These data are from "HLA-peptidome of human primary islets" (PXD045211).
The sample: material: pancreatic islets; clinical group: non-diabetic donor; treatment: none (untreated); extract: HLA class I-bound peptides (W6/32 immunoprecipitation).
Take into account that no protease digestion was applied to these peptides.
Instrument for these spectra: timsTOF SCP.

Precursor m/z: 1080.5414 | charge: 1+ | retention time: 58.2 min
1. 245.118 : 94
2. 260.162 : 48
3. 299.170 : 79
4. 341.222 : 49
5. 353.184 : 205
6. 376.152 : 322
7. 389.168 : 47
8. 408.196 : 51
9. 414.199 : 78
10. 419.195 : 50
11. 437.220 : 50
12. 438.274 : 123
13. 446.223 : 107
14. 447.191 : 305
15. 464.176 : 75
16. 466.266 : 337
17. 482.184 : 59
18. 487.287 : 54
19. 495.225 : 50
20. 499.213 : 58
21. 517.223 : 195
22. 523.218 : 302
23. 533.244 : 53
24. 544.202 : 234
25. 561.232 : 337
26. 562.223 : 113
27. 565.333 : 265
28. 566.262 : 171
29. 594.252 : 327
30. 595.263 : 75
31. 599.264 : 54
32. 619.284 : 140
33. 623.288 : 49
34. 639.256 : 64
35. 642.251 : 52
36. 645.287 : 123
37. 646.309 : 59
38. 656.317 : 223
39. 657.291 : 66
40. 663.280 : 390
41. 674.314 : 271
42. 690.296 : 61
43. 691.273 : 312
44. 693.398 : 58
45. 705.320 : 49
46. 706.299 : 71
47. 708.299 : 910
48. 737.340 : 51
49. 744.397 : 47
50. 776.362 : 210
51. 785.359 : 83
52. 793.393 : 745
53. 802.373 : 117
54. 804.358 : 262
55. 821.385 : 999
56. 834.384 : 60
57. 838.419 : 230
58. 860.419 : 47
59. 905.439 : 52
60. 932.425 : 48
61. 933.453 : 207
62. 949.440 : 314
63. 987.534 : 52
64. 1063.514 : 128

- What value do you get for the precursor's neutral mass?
  That works out to 1079.534 Da: (m/z − 1.00728) × 1.

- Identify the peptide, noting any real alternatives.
  FPYDANIQI 99%

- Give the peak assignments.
  260.16: y2
487.29: y4
933.45: y8
408.20: b3
523.22: b4
594.25: b5
708.30: b6
821.39: b7
949.44: b8
656.32: y6-NH3
690.30: b6-H2O
691.27: b6-NH3
804.36: b7-NH3
932.43: b8-NH3
495.23: a4
566.26: a5
793.39: a7
1063.51: precursor-NH3
299.17: ANI internal
376.15: PYD internal
414.20: DANI internal
447.19: PYDA internal
464.18: YDAN internal
561.23: PYDAN internal
674.31: PYDANI internal
595.26: b5 iso1

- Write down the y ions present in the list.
  y2, y4 and y8.